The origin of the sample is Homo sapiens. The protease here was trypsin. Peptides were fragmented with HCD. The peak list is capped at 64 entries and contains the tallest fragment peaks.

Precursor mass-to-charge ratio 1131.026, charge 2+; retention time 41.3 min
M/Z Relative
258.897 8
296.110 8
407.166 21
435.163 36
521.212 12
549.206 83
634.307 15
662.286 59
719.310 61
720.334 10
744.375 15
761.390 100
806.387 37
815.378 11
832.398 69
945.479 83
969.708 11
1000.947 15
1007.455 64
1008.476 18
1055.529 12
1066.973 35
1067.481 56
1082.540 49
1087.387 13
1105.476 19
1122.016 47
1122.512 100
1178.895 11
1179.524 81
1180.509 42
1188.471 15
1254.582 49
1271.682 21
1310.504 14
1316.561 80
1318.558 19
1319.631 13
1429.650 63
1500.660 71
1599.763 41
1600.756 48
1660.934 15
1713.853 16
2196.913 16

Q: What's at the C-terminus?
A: K (lysine).

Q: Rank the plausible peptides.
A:
  [-17.0265]-QEGHNLGLLHGDMDQSERNK [99%]

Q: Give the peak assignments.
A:
- y6+, 761.390
- y8+, 1007.455
- y10+, 1179.524
- y11+, 1316.561
- y12+, 1429.650
- y14+, 1599.763
- b4+, 435.163
- b5+, 549.206
- b6+, 662.286
- b7+, 719.310
- b8+, 832.398
- b9+, 945.479
- b10+, 1082.540
- b12+, 1254.582
- b14+, 1500.660
- b18++, 1000.947
- y6-NH3+, 744.375
- y9-NH3+, 1105.476
- b8-NH3+, 815.378
- a4+, 407.166
- a5+, 521.212
- precursor-H2O++, 1122.016
- precursor-NH3++, 1122.512
- y14+ isotope, 1600.756

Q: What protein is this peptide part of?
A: ATP-dependent RNA helicase DDX42 (DDX42, Q86XP3), residues 520 to 539.

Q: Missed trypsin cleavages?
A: 1, on the C-terminal side of R18.